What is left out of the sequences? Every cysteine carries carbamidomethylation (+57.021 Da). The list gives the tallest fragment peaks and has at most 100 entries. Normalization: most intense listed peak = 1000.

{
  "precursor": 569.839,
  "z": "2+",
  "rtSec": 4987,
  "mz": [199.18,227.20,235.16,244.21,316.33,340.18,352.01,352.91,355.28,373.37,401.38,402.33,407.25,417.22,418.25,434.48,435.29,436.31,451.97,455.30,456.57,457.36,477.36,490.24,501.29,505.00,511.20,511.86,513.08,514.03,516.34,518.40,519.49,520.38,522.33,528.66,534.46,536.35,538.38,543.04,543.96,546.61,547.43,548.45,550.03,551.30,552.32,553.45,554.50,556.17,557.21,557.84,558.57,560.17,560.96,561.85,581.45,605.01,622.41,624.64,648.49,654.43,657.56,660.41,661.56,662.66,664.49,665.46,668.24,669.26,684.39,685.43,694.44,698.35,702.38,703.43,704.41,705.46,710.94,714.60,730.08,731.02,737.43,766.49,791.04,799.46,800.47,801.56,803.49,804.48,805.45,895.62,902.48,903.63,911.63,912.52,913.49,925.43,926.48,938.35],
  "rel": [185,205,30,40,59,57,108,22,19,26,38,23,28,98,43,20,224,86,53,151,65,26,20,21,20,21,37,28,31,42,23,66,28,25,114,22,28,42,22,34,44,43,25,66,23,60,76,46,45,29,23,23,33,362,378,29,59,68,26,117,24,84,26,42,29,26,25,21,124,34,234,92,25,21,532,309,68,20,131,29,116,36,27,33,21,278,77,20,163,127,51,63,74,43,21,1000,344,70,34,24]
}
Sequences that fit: {"IILDPTLEPK": "98%"}
Formula: C53H91N11O16
Theoretical neutral mass: 1137.6645 Da
Bonds covered: 6 of 9
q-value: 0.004
Neutral mass: 1137.663 Da
Stretches of unproven order: T6-L7, P9-K10
Marked peaks: 244.21 (y2), 684.39 (y6), 799.46 (y7), 912.52 (y8), 227.20 (b2), 340.18 (b3), 455.30 (b4), 552.32 (b5), 766.49 (b7), 355.28 (y3-H2O), 199.18 (a2), 560.96 (parent-H2O²⁺), 685.43 (y6+i), 800.47 (y7+i), 913.49 (y8+i)

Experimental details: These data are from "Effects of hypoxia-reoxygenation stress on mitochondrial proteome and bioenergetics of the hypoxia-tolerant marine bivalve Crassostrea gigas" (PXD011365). In terms of species, the sample is from Magallana gigas. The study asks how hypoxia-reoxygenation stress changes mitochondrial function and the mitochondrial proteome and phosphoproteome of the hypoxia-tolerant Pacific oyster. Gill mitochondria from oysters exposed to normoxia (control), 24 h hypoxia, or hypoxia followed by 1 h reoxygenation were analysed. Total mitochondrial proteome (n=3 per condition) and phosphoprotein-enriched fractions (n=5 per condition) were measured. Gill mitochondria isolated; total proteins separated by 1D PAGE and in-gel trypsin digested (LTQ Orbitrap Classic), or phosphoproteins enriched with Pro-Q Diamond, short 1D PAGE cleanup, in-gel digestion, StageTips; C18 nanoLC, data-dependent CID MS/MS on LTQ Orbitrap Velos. Sample conditions: material: gill mitochondria; extract: phosphoprotein-enriched mitochondrial proteins. The proteins underwent trypsin digestion. The method of fragmentation was CID. Expect fragment mass errors of up to 0.5 m/z.